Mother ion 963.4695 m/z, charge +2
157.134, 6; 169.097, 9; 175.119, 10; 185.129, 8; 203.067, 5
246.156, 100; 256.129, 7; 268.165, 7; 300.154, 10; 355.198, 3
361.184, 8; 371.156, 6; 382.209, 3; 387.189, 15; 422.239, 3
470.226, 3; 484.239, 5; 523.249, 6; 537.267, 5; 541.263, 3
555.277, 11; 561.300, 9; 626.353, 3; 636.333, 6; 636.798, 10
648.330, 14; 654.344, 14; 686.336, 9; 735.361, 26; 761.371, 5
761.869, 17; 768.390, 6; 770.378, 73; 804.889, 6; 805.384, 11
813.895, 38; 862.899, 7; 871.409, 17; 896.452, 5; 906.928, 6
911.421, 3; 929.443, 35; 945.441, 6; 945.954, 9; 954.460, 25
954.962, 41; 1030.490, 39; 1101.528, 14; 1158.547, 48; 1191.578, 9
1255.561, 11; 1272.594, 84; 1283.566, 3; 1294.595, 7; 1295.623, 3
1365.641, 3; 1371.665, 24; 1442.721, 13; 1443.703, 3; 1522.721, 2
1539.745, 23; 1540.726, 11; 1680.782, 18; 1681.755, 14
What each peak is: {"157.134": "a2", "169.097": "internal-PA", "175.119": "y1", "185.129": "b2", "203.067": "internal-DS", "246.156": "y2", "256.129": "internal-SPA", "268.165": "internal-PAV", "300.154": "b3", "355.198": "internal-SPAV", "361.184": "y3", "371.156": "internal-ADSP", "382.209": "internal-PAVN", "387.189": "b4", "484.239": "b5", "537.267": "b6-H2O", "555.277": "b6", "561.300": "y5", "626.353": "a7", "636.333": "b7-H2O", "636.798": "y13++", "648.330": "y6", "654.344": "b7", "686.336": "y14++", "735.361": "y7", "761.371": "y16-H2O++", "761.869": "y16-NH3++", "768.390": "b8", "770.378": "y16++", "804.889": "y17-H2O++", "805.384": "y17-NH3++", "813.895": "y17++", "862.899": "y18-NH3++", "871.409": "y18++", "896.452": "b10", "906.928": "y19++", "911.421": "y9-H2O", "929.443": "y9", "954.460": "p-H2O++", "954.962": "p-NH3++", "1030.490": "y10", "1101.528": "y11", "1158.547": "y12", "1191.578": "b13", "1255.561": "y13-NH3", "1272.594": "y13", "1365.641": "b15", "1371.665": "y14", "1522.721": "y16-NH3", "1539.745": "y16", "1680.782": "b18"}
Assignment: LADSPAVNGATGHSSSLDAR
Est. probability: 99%
Modified residues: none
Monoisotopic mass: 1924.9239 Da
Intensity explained: 91%
Bonds covered: 17 of 19
Order not shown by the fragments: G12-H13, S16-L17

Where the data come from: Organism: Homo sapiens. MS2 fragmentation method: HCD.